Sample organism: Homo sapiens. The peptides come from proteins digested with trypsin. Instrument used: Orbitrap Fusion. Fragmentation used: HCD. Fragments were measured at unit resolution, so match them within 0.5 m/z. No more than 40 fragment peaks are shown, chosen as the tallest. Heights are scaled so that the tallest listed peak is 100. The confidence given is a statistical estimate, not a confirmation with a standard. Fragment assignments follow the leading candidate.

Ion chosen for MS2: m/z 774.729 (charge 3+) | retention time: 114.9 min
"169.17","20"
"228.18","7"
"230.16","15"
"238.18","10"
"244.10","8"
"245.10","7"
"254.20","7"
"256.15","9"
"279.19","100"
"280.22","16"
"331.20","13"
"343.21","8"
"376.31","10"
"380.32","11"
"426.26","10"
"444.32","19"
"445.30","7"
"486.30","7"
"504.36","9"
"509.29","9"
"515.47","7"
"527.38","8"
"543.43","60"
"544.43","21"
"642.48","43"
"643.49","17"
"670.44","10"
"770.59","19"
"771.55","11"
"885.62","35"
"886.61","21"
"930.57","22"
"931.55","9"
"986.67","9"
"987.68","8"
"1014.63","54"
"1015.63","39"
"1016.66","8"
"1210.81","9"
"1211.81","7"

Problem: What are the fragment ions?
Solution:
  279.19 y2+
  380.32 y3+
  527.38 y4+
  331.20 b1+
  444.32 b2+
  543.43 b3+
  642.48 b4+
  770.59 b5+
  885.62 b6+
  1014.63 b7+
  1210.81 b9+
  509.29 y4-H2O+
  426.26 b2-H2O+
  515.47 a3+
  986.67 a7+
  445.30 b2+ iso1
  544.43 b3+ iso1
  643.49 b4+ iso1
  771.55 b5+ iso1
  886.61 b6+ iso1
  1015.63 b7+ iso1
  1211.81 b9+ iso1

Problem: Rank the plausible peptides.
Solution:
* (+229.16)-TLVVQDEPVGGDTPASFTPY (0.99)

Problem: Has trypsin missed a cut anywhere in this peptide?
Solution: None present.

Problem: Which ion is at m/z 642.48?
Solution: Peak m/z 642.48 -> b4+: the first 4 residues (TLVV), charge 1+.